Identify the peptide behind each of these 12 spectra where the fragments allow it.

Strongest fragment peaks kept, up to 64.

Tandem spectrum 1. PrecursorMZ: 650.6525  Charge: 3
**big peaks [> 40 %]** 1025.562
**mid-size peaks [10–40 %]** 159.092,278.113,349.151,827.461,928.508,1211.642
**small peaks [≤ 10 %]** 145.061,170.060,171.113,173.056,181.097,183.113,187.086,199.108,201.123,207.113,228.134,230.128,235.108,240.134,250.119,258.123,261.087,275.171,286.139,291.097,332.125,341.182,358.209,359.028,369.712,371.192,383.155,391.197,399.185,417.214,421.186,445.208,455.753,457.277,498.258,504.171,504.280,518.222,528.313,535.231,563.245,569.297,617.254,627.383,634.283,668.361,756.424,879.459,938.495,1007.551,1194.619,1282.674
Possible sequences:
- THTEEDLDKQKAEFTR as its M+2 isotope: outside chance
Neutral mass: 1948.936 Da (M+2 peak)
Peak annotations:
  1007.551 y8
  879.459 y7
  504.280 y8++
  235.108 b4++

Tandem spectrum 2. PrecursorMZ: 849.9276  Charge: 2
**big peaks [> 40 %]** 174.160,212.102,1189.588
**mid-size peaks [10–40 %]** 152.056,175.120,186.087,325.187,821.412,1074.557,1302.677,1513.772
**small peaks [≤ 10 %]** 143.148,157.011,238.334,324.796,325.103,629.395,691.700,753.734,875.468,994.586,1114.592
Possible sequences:
- GQPNLN(deam)AQMDVLLER: secure
Mods: deamidation on N6
Cleavages seen: 8 of 14
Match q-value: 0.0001
Neutral mass: 1697.841 Da
Order not fixed by the main ion series: P3-N4, A7-Q8, M9-D10, V11-E14
Peak annotations:
  1189.588 y10
  212.102 internal PN
  1513.772 y13
  1074.557 y9
  821.412 y14++
  1302.677 y11
  175.120 y1
  325.187 internal PNL
  186.087 b2
  629.395 y5
  875.468 y7

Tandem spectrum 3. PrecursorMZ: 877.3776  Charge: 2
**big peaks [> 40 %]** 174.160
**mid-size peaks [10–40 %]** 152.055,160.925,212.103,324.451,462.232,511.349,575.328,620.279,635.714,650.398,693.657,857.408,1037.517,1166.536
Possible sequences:
- PNC(cam)SEEEAFDWITR: probable
Mods: carbamidomethylation on C3
Cleavages seen: 4 of 13
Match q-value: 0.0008
Neutral mass: 1752.741 Da
Order not fixed by the main ion series: P1-N2, C3-E5, E7-D10, W11-R14
Peak annotations:
  575.328 y4
  212.103 b2
  1166.536 y9
  1037.517 y8

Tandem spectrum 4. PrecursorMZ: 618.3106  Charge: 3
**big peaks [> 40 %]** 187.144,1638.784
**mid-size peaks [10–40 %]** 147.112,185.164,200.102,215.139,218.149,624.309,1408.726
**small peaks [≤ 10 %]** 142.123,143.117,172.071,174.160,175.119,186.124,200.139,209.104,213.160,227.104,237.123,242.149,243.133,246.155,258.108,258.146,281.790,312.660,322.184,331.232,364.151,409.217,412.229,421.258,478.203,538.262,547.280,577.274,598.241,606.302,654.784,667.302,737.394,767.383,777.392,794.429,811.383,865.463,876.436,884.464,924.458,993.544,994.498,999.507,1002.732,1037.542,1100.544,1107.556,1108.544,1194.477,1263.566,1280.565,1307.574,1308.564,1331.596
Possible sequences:
- TLNDMRQEYEQ(deam)LIAK: probable
Mods: deamidation on Q11
Cleavages seen: 8 of 14
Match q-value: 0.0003
Neutral mass: 1851.910 Da
Order not fixed by the main ion series: N3-Q7, Y9-E10, Q11-L12
Peak annotations:
  187.144 a2
  1638.784 y13
  218.149 y2
  215.139 b2
  147.112 y1
  865.463 y7
  243.133 internal Q(deam)L
  876.436 y14++
  331.232 y3
  258.108 internal QE
  994.498 y8
  811.383 y13-NH3++
  200.139 y2-H2O
  577.274 internal RQEY
  1280.565 b10

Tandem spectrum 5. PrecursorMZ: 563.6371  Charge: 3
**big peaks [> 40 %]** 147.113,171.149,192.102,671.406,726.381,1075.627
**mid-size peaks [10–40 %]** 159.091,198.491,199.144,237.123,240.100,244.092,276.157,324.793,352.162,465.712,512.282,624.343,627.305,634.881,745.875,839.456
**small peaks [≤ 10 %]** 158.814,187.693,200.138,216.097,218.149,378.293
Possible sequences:
- VVNEGDPIH(cam)PGSVLAK: uncertain
Neutral mass: 1687.889 Da
Peak annotations:
  171.149 a2
  671.406 y7
  147.113 y1
  1075.627 y10
  244.092 internal NE
  624.343 y12++
  199.144 b2
  745.875 y14++
  218.149 y2
  216.097 internal NE-CO
  200.138 y2-H2O

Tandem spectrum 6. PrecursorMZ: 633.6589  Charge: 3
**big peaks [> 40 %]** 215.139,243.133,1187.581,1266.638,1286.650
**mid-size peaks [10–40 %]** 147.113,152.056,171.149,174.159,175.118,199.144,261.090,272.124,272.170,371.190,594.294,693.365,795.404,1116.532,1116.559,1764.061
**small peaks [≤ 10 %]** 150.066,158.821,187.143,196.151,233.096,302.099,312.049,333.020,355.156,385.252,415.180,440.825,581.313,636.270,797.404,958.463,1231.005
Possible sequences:
- IEGDVVVASAYSH(cam)ELPR: favoured
- IEGDVVVASAYSHE(cam)LPR: outside chance
Neutral mass: 1897.955 Da
Peak annotations, assuming the first:
  215.139 a2
  1187.581 y10
  1286.650 y11
  243.133 b2
  272.124 internal GDV
  272.170 y2
  1116.532 y9
  199.144 internal VV
  371.190 internal GDVV
  175.118 y1
  693.365 y12++
  171.149 internal VV-CO
  795.404 y6
  594.294 y10++
  415.180 b4
  958.463 y7
  302.099 internal EGD
  385.252 y3

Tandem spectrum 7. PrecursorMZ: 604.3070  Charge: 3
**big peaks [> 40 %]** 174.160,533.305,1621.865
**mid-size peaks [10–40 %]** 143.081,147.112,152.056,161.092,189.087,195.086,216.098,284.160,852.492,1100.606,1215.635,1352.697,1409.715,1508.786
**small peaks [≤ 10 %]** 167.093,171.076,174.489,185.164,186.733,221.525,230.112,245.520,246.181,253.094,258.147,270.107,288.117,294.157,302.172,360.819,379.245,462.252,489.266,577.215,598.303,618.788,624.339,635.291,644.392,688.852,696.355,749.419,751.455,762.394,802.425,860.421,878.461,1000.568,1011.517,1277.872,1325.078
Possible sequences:
- TNAFEHTDHLGDLIVK as its M+1 isotope: favoured
- TN(deam)AFEHTDHLGDLIVK: outside chance
Neutral mass: 1809.899 Da (M+1 peak)
Peak annotations, assuming the first:
  147.112 y1
  216.098 b2
  246.181 y2
  644.392 y6
  762.394 y13++
  624.339 y11++
  688.852 y12++
  270.107 b3-NH3
  598.303 precursor-NH3+++
  379.245 y7++

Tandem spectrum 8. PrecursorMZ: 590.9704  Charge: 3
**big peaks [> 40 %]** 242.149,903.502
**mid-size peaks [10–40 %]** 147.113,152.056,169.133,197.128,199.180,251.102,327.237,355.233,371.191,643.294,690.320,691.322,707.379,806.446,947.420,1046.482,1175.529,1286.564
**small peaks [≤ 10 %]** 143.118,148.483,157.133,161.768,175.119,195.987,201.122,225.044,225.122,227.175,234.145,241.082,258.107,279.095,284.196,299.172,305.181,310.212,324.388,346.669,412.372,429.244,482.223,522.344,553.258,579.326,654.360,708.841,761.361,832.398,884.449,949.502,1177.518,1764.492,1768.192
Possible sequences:
- AGLILQEVDAAHADGYK: secure
Mods: none
Cleavages seen: 11 of 16
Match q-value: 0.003
Neutral mass: 1769.889 Da
Peptide ends: one end was not made by the enzyme
Order not fixed by the main ion series: A1-L3, L5-Q6, D14-Y16
Peak annotations:
  242.149 b3
  1286.564 y12-NH3
  947.420 y9
  147.113 y1
  1175.529 y11
  1046.482 y10
  643.294 y12-H2O++
  327.237 a4
  355.233 b4
  690.320 y6
  371.191 internal LQE
  258.107 internal DAA
  284.196 internal GLI
  708.841 y13++
  832.398 y8
  761.361 y7
  553.258 y5
  482.223 y4

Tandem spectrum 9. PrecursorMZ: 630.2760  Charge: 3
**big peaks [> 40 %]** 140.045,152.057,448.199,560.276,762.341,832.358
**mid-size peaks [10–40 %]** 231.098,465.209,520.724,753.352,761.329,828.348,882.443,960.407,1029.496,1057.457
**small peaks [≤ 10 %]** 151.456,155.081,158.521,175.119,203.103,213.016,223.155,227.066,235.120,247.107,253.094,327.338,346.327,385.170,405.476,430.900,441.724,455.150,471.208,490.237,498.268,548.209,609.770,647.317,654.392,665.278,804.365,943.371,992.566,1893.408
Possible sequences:
- FYHPSEAPPISDHDYN: probable
Mods: none
Cleavages seen: 5 of 15
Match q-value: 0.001
Neutral mass: 1887.806 Da
Peptide ends: one end was not made by the enzyme
Order not fixed by the main ion series: F1-H3, P4-E6, P9-D12, H13-N16
Peak annotations:
  832.358 b7
  448.199 b3
  960.407 y8
  465.209 b8++
  761.329 b6
  520.724 y9-NH3++
  1057.457 y9
  455.150 internal SDHD
  548.209 y4
  804.365 a7
  943.371 y8-NH3
  647.317 internal PPISDH
  385.170 internal PSEA

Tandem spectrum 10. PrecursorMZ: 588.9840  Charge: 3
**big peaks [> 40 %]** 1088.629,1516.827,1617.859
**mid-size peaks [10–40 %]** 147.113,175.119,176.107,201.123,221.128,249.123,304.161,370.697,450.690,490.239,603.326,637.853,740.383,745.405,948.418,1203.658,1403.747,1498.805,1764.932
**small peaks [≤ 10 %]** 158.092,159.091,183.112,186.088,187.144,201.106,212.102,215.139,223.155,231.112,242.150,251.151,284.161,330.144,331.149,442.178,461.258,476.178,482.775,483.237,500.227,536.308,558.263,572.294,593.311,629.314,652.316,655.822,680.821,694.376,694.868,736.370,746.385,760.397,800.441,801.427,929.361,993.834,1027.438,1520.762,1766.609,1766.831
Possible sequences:
- FTLEAN(deam)GRRWSTVVK: secure
Mods: deamidation on N6
Cleavages seen: 8 of 14
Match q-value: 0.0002
Neutral mass: 1763.930 Da
Order not fixed by the main ion series: G7-V13
Peak annotations:
  1617.859 y14
  1516.827 y13
  1088.629 y9
  1764.932 precursor
  221.128 a2
  147.113 y1
  1403.747 y12
  637.853 y11++
  1203.658 y10
  201.123 internal TV
  249.123 b2
  1498.805 y13-H2O
  231.112 b2-H2O
  183.112 internal TV-H2O
  536.308 y9-NH3++
  159.091 immonium W
  760.397 b13++
  800.441 y14-H2O++
  215.139 y4-NH3++

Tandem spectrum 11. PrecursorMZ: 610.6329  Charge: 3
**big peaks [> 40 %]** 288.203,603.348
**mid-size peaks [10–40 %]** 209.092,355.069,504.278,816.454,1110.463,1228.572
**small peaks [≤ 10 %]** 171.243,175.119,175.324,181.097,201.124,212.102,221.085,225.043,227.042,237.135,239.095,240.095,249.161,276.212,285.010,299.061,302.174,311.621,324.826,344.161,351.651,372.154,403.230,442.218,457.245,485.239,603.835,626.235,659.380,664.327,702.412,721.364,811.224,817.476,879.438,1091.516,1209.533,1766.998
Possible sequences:
- EPYLVHN(deam)C(cam)GGVVTDLR: secure
Mods: deamidation on N7 and carbamidomethylation on C8
Cleavages seen: 10 of 15
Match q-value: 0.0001
Neutral mass: 1828.877 Da
Order not fixed by the main ion series: E1-L4, N7-C8
Peak annotations:
  288.203 y2
  603.348 y5
  504.278 y4
  1110.463 b10-H2O
  1228.572 y11
  816.454 y8
  209.092 b2-H2O
  1209.533 b11-H2O
  1091.516 y10
  485.239 b4-H2O
  403.230 y3
  175.119 y1
  237.135 internal VH
  721.364 b6-H2O
  702.412 y6
  302.174 y5++
  664.327 y12++
  372.154 b3-H2O
  201.124 internal VT

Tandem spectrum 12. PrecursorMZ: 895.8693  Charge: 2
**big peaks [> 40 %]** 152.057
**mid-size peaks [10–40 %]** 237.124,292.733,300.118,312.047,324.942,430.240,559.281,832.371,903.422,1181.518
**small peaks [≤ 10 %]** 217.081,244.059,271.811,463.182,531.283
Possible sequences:
- SETYEYDASADT(fo)PASR: outside chance
- SETYEYDAS(fo)ADTPASR: outside chance
Neutral mass: 1789.724 Da
Peak annotations, assuming the first:
  1181.518 y11
  903.422 y9
  832.371 y8
  559.281 y5
  430.240 y4
  300.118 b3-H2O
  217.081 b2
  463.182 b4-H2O

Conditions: Sample: Caenorhabditis elegans. Cleavage enzyme: trypsin. Acquisition was done on Q Exactive. The software merged each recognised isotope cluster into one peak at charge 1.